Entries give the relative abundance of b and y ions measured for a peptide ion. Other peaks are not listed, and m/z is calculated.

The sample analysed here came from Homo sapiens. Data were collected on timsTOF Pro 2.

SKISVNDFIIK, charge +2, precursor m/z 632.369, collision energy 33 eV
- 216.134 (59) = b2
- 329.218 (74) = b3
- 515.319 (43) = b5
- 520.349 (57) = y4
- 744.389 (100) = b7
- 749.419 (14) = y6
- 848.488 (29) = y7
- 891.457 (11) = b8
- 935.520 (46) = y8
- 1048.604 (53) = y9
- 1117.625 (71) = b10

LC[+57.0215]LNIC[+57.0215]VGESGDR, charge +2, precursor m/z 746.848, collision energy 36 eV
- 274.122 (76) = b2
- 290.146 (29) = y2
- 347.167 (48) = y3
- 387.206 (29) = b3
- 434.199 (43) = y4
- 501.249 (58) = b4
- 563.242 (27) = y5
- 614.333 (67) = b5
- 620.263 (92) = y6
- 719.332 (69) = y7
- 774.364 (26) = b6
- 873.432 (26) = b7
- 879.362 (89) = y8
- 992.447 (24) = y9
- 1059.496 (21) = b9
- 1106.490 (100) = y10
- 1219.574 (53) = y11
- 1379.604 (16) = y12

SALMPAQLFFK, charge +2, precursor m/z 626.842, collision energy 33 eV
- 272.160 (69) = b3
- 294.181 (20) = y2
- 403.201 (42) = b4
- 441.250 (52) = y3
- 500.254 (14) = b5
- 554.334 (37) = y4
- 682.392 (29) = y5
- 753.429 (17) = y6
- 850.482 (100) = y7
- 981.523 (17) = y8
- 1094.607 (7) = y9

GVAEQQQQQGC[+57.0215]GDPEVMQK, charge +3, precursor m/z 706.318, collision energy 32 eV
- 228.134 (32) = b3
- 275.171 (17) = y2
- 357.177 (31) = b4
- 366.191 (55) = y6++
- 406.212 (52) = y3
- 423.705 (17) = y7++
- 485.235 (30) = b5
- 505.280 (48) = y4
- 532.231 (19) = y9++
- 560.742 (19) = y10++
- 613.294 (29) = b6
- 624.771 (35) = y11++
- 688.800 (17) = y12++
- 731.376 (100) = y6
- 741.353 (21) = b7
- 816.859 (32) = y14++
- 846.403 (19) = y7
- 869.411 (12) = b8
- 880.888 (43) = y15++
- 903.424 (63) = y8
- 945.409 (32) = y16++
- 997.470 (58) = b9
- 1054.491 (14) = b10
- 1063.455 (17) = y9
- 1120.476 (33) = y10
- 1376.593 (41) = y12
- 1386.570 (36) = b13

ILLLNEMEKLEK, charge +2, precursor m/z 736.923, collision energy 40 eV
- 227.175 (78) = b2
- 276.155 (38) = y2
- 340.259 (100) = b3
- 453.344 (17) = b4
- 517.334 (15) = y4
- 646.377 (91) = y5
- 696.429 (69) = b6
- 777.417 (63) = y6
- 906.460 (34) = y7
- 956.512 (18) = b8
- 1020.503 (37) = y8
- 1084.607 (85) = b9
- 1133.587 (78) = y9
- 1197.691 (86) = b10
- 1246.671 (38) = y10
- 1326.734 (43) = b11
- 1359.755 (62) = y11

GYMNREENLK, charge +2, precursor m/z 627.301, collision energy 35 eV
- 260.197 (86) = y2
- 374.240 (49) = y3
- 503.282 (39) = y4
- 622.277 (10) = b5
- 632.325 (48) = y5
- 751.319 (9) = b6
- 788.426 (19) = y6
- 880.362 (100) = b7
- 902.469 (23) = y7
- 994.405 (52) = b8
- 1033.510 (32) = y8
- 1107.489 (11) = b9

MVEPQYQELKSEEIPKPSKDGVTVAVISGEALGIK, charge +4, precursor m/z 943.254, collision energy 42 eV
- 317.218 (67) = y3
- 360.159 (49) = b3
- 430.302 (71) = y4
- 444.263 (43) = y9++
- 501.340 (27) = y5
- 585.270 (47) = b5
- 687.404 (65) = y7
- 707.419 (62) = y15++
- 774.436 (52) = y8
- 796.369 (24) = b13++
- 852.911 (19) = b14++
- 876.392 (11) = b7
- 887.520 (12) = y9
- 921.023 (36) = y19++
- 965.485 (100) = b16++
- 986.588 (30) = y10
- 1033.596 (21) = y21++
- 1057.625 (28) = y11
- 1156.694 (48) = y12
- 1207.599 (10) = b21++
- 1257.133 (35) = b22++
- 1257.741 (47) = y13
- 1307.657 (12) = b23++
- 1326.745 (54) = y26++
- 1383.287 (58) = y27++
- 1498.786 (11) = b27++
- 1528.858 (28) = y16

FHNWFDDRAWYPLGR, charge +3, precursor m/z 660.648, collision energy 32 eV
- 285.135 (78) = b2
- 399.178 (50) = b3
- 442.277 (48) = y4
- 509.783 (49) = y8++
- 567.296 (83) = y9++
- 595.262 (47) = b9++
- 605.341 (24) = y5
- 624.810 (93) = y10++
- 698.344 (47) = y11++
- 769.834 (10) = b11++
- 791.383 (20) = y12++
- 791.420 (90) = y6
- 847.352 (46) = b6
- 848.405 (100) = y13++
- 903.413 (64) = b14++
- 916.934 (24) = y14++

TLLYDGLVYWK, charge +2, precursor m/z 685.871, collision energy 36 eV
- 215.139 (100) = b2
- 333.192 (33) = y2
- 496.255 (23) = y3
- 595.324 (60) = y4
- 663.335 (72) = b6
- 765.429 (53) = y6
- 880.456 (13) = y7
- 1043.520 (15) = y8
- 1156.604 (45) = y9

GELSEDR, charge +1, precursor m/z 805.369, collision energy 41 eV
- 290.146 (95) = y2
- 300.155 (27) = b3
- 419.188 (100) = y3
- 506.221 (62) = y4
- 516.230 (29) = b5
- 619.305 (49) = y5

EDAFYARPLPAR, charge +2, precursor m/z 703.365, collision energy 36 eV
- 245.077 (27) = b2
- 316.114 (53) = b3
- 343.209 (66) = y3
- 463.182 (36) = b4
- 553.346 (53) = y5
- 853.384 (100) = b7
- 950.437 (31) = b8
- 1063.521 (24) = b9
- 1231.611 (52) = b11

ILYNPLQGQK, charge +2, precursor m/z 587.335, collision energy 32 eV
- 227.175 (9) = b2
- 275.171 (3) = y2
- 332.193 (11) = y3
- 390.239 (8) = b3
- 460.251 (23) = y4
- 504.282 (3) = b4
- 573.336 (16) = y5
- 601.334 (7) = b5
- 670.388 (100) = y6
- 784.431 (24) = y7
- 842.477 (4) = b7
- 947.495 (48) = y8
- 1027.557 (1) = b9
- 1060.579 (17) = y9